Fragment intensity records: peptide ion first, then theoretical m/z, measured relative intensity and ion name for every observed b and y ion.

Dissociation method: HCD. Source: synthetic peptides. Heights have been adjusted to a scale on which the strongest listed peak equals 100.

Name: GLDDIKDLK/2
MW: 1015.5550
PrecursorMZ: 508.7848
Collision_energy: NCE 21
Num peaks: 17
147.113 5 y1
171.113 7 b2
260.197 98 y2
286.140 3 b3
366.219 2 y6 2+
375.224 3 y3
401.167 5 b4
423.732 12 y7 2+
480.274 3 y8 2+
503.319 4 y4
514.251 4 b5
616.403 5 y5
642.346 1 b6
731.430 6 y6
757.373 100 b7
846.457 20 y7
870.457 7 b8

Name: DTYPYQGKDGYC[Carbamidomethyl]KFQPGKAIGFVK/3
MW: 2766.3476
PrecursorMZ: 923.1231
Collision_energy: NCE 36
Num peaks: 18
147.113 54 y1
217.082 44 b2
246.181 25 y2
380.145 5 b3
393.250 7 y3
450.271 48 y4
458.784 7 y9 2+
477.198 7 b4
563.355 23 y5
634.392 22 y6
762.487 6 y7
819.509 12 y8
850.453 10 y15 2+
916.561 100 y9
1000.525 19 y18 2+
1146.086 6 y20 2+
1191.688 9 y11
1194.612 20 y21 2+

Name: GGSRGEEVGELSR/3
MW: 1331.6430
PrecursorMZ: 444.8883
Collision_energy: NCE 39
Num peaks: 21
115.050 3 b2
175.119 31 y1
188.121 1 y3 2+
202.082 1 b3
262.151 25 y2
272.627 1 b6 2+
337.149 1 b7 2+
358.183 6 b4
375.235 47 y3
415.205 3 b5
488.241 1 y9 2+
504.278 15 y4
544.247 38 b6
561.299 100 y5
609.807 2 y11 2+
660.367 10 y6
673.290 72 b7
772.358 2 b8
789.410 1 y7
829.380 4 b9
958.422 1 b10

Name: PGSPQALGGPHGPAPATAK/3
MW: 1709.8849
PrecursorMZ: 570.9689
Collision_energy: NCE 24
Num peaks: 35
147.113 7 y1
155.081 25 b2
218.150 5 y2
242.114 57 b3
319.198 3 y3
339.166 1 b4
356.703 1 y8 2+
425.233 1 y9 2+
467.225 4 b5
473.759 4 y10 2+
487.287 4 y5
500.254 14 b11 2+
502.270 5 y11 2+
528.765 12 b12 2+
530.780 21 y12 2+
538.262 3 b6
587.322 11 y13 2+
612.810 5 b14 2+
622.841 19 y14 2+
651.346 4 b7
655.377 10 y7
686.870 10 y15 2+
696.855 4 b16 2+
708.367 1 b8
712.399 12 y8
735.397 100 y16 2+
747.378 5 b17 2+
765.389 1 b9
778.913 32 y17 2+
782.897 5 b18 2+
807.423 45 y18 2+
849.458 1 y9
1060.553 2 y12
1173.637 1 y13
1244.675 1 y14

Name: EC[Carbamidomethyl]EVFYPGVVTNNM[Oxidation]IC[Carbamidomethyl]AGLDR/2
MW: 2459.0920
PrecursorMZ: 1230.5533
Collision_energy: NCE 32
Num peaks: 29
175.119 18 y1
290.081 49 b2
290.146 9 y2
403.230 3 y3
419.123 71 b3
460.251 20 y4
518.192 44 b4
531.289 15 y5
590.266 3 y10 2+
665.260 22 b5
690.324 2 y12 2+
691.319 32 y6
804.403 14 y7
816.895 33 y15 2+
828.323 11 b6
898.427 13 y16 2+
951.439 7 y8
1065.482 7 y9
1081.466 2 b9
1179.525 11 y10
1180.534 9 b10
1280.572 32 y11
1281.582 19 b11
1379.641 28 y12
1478.709 7 y13
1535.730 8 y14
1632.783 100 y15
1795.847 15 y16
1942.915 6 y17

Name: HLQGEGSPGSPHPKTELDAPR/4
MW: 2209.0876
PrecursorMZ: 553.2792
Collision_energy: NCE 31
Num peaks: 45
175.119 3 y1
251.150 22 b2
272.172 4 y2
283.140 7 b5 2+
286.164 1 y5 2+
311.651 4 b6 2+
343.209 28 y3
355.167 4 b7 2+
379.209 7 b3
388.544 2 y10 3+
420.895 4 y11 3+
432.204 1 b9 2+
436.230 13 b4
449.905 1 y12 3+
458.236 11 y4
465.256 2 y8 2+
501.263 62 y14 3+
513.783 21 y9 2+
530.274 3 y15 3+
547.266 3 b16 3+
549.281 6 y16 3+
565.273 19 b5
571.320 8 y5
582.312 8 y10 2+
592.776 1 b12 2+
622.294 42 b6
623.303 15 b18 3+
630.838 23 y11 2+
674.354 8 y12 2+
700.362 5 y6
702.865 39 y13 2+
709.326 29 b7
751.392 100 y14 2+
794.908 3 y15 2+
801.410 13 y7
823.418 7 y16 2+
863.401 2 b9
887.940 1 y17 2+
916.450 2 y18 2+
929.505 3 y8
950.433 2 b10
969.969 1 b19 2+
1026.558 32 y9
1163.617 3 y10
1260.670 1 y11

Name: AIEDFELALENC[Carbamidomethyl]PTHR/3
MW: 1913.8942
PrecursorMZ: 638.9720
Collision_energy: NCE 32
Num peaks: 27
175.119 50 y1
185.128 93 b2
207.116 4 y3 2+
312.178 12 y2
314.171 12 b3
392.680 4 y6 2+
413.226 5 y3
429.198 6 b4
457.201 11 y7 2+
510.278 67 y4
513.743 23 y8 2+
549.261 29 y9 2+
576.266 19 b5
605.803 24 y10 2+
670.309 50 y5
670.325 50 y11 2+
705.309 23 b6
743.859 15 y12 2+
784.352 69 y6
801.372 14 y13 2+
818.393 6 b7
865.894 30 y14 2+
913.394 100 y7
1026.479 86 y8
1097.516 90 y9
1210.600 37 y10
1339.642 8 y11

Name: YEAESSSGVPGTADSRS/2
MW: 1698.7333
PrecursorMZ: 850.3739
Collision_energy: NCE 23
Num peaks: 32
262.151 1 y2
293.113 6 b2
349.183 4 y3
364.150 5 b3
464.210 3 y4
493.193 6 b4
535.247 3 y5
580.225 3 b5
604.281 1 y13 2+
636.295 1 y6
667.257 2 b6
668.802 1 y14 2+
693.316 2 y7
704.321 3 y15 2+
754.289 1 b7
768.842 1 y16 2+
790.369 100 y8
797.853 2 b16 2+
811.310 4 b8
889.437 3 y9
910.379 25 b9
946.459 7 y10
1007.432 1 b10
1033.491 6 y11
1064.453 1 b11
1120.523 5 y12
1165.501 1 b12
1207.555 6 y13
1236.538 1 b13
1336.598 2 y14
1351.565 1 b14
1407.635 2 y15

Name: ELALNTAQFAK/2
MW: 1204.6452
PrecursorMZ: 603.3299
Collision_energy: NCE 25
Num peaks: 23
147.113 8 y1
218.150 9 y2
243.134 36 b2
314.171 33 b3
365.218 15 y3
390.206 2 y7 2+
427.255 5 b4
446.748 8 y8 2+
482.267 7 y9 2+
493.277 10 y4
538.809 3 y10 2+
541.298 2 b5
564.314 23 y5
642.346 1 b6
665.362 41 y6
713.383 1 b7
779.405 100 y7
841.441 1 b8
892.489 41 y8
963.526 63 y9
988.510 1 b9
1059.547 1 b10
1076.610 1 y10

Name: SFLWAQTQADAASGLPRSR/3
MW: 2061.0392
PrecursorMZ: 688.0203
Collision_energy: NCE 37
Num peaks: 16
175.119 31 y1
235.108 61 b2
262.151 7 y2
348.192 16 b3
457.762 65 y9 2+
534.271 5 b4
550.794 14 y11 2+
614.823 11 y12 2+
665.347 45 y13 2+
729.376 33 y14 2+
764.895 100 y15 2+
772.442 5 y7
843.480 5 y8
857.935 53 y16 2+
944.471 5 b18 2+
1029.544 6 y10

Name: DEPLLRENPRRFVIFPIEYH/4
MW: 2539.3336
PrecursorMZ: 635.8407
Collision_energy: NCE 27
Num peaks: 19
156.077 65 y1
245.077 4 b2
319.140 26 y2
329.663 3 y5 2+
448.183 1 y3
459.585 1 b11 3+
525.293 2 y12 3+
541.630 1 b13 3+
563.307 5 y13 3+
579.325 2 b14 3+
628.348 11 b15 3+
658.320 6 y5
660.699 8 b16 3+
698.393 13 b17 3+
741.408 100 b18 3+
766.095 7 y18 3+
795.762 56 b19 3+
853.441 3 b7
1111.608 6 b18 2+

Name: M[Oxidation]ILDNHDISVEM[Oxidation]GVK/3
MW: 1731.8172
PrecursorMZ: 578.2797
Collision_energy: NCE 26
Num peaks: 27
147.113 3 y1
246.181 1 y2
261.127 15 b2
303.203 1 y3
339.678 2 y6 2+
370.673 2 b6 2+
374.211 7 b3
383.194 2 y7 2+
428.187 11 b7 2+
450.238 3 y4
484.729 4 b8 2+
489.238 4 b4
528.245 2 b9 2+
565.779 4 y10 2+
579.281 9 y5
603.281 1 b5
622.801 16 y11 2+
678.349 7 y6
680.314 24 y12 2+
736.856 100 y13 2+
765.381 29 y7
793.398 12 y14 2+
855.367 3 b7
878.465 12 y8
968.451 1 b8
993.492 8 y9
1130.551 1 y10